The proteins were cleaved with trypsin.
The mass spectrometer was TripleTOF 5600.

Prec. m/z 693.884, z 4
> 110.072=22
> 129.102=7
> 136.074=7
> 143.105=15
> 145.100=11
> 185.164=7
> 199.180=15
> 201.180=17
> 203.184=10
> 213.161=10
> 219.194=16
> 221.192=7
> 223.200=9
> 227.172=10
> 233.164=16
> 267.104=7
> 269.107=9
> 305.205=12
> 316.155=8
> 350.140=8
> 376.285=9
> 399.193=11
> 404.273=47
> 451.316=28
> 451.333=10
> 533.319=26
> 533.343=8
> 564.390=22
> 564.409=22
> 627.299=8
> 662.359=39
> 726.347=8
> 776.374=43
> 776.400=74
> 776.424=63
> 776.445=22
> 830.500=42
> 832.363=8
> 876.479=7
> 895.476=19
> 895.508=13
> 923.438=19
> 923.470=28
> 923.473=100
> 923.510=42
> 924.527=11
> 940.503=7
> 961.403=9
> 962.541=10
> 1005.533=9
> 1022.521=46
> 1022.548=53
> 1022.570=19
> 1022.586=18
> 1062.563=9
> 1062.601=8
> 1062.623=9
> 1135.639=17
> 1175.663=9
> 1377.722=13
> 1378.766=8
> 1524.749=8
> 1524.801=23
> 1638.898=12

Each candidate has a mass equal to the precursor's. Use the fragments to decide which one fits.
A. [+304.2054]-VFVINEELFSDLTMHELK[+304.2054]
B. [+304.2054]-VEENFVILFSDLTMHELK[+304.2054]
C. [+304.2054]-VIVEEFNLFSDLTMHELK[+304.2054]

Choice B ([+304.2054]-VEENFVILFSDLTMHELK[+304.2054]).

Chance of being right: 0.99
Matched peaks: {"imm H": 110.072, "int(VI-CO)": 185.164, "int(VI)": 213.161, "int(MH)": 269.107, "a1": 376.285, "b1": 404.273, "y1": 451.316, "b2": 533.319, "y2": 564.409, "b3": 662.359, "b4": 776.400, "y4": 830.500, "a5": 895.476, "b5": 923.473, "b6-NH3": 1005.533, "b6": 1022.548, "y6": 1062.601, "b7": 1135.639, "y7": 1175.663, "y9": 1377.722, "b9-NH3": 1378.766, "y10": 1524.801}